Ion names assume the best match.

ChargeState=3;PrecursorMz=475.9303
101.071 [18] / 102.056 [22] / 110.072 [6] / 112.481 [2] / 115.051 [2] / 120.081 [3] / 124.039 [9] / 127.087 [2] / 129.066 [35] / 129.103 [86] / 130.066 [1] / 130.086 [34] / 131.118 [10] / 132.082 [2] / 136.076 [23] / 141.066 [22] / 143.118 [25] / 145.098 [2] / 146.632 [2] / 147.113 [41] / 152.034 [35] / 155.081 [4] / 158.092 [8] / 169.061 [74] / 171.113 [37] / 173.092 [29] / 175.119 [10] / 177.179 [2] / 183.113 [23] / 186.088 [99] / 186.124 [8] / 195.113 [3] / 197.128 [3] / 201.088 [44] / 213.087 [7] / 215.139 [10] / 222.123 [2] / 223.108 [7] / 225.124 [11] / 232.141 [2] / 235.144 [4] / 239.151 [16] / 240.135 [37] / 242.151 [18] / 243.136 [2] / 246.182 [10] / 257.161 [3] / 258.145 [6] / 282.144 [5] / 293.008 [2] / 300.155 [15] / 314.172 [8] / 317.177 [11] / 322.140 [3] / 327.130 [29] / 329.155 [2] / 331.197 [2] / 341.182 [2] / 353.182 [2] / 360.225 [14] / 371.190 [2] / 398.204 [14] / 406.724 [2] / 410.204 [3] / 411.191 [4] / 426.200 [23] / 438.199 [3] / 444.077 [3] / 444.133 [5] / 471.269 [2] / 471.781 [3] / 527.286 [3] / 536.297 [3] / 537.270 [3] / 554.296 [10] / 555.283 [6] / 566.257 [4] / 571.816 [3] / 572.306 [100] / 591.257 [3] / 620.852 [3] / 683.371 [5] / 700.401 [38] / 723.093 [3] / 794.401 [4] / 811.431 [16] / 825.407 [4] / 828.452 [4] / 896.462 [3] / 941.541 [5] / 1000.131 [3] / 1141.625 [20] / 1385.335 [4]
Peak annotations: 147.113 -> y(1) +K, 246.182 -> y(2) +V, 360.225 -> y(3) +N, 572.306 -> y(5) +PD, 700.401 -> y(6) +K, 828.452 -> y(7) +Q, 941.541 -> y(8) +L, 1141.625 -> y(10) +AE, 620.852 -> y(11)++ +V, 186.088 -> b(2) +GQ, 129.103 -> y(1)-H2O, 130.086 -> y(1)-NH3, 554.296 -> y(5)-H2O, 555.283 -> y(5)-NH3, 683.371 -> y(6)-NH3, 811.431 -> y(7)-NH3, 527.286 -> y(9)-NH3++, 169.061 -> b(2)-NH3, 158.092 -> a(2), 257.161 -> a(3), 282.144 -> internal VAE-H2O, 300.155 -> internal VAE, 314.172 -> internal AEL, 327.130 -> internal PDN, 341.182 -> internal KPD, 353.182 -> internal ELQ-H2O, 371.190 -> internal ELQ, 426.200 -> internal PDNV, 101.071 -> imm Q, 102.056 -> imm E
Candidate peptides: {"GQVAELQKPDNVK": "99%"}
Modifications: none | Elemental formula: C61H104N18O21 | Calculated mass: 1424.7623 Da | Source protein: Elongation factor Ts (tsf, A0AA87TEG1) | Precursor neutral mass: 1424.769 Da

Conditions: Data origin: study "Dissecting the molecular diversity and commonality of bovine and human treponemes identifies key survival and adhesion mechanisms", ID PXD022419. Sample conditions: material: cell pellet. Digestion enzyme: trypsin. The instrument used was Q Exactive.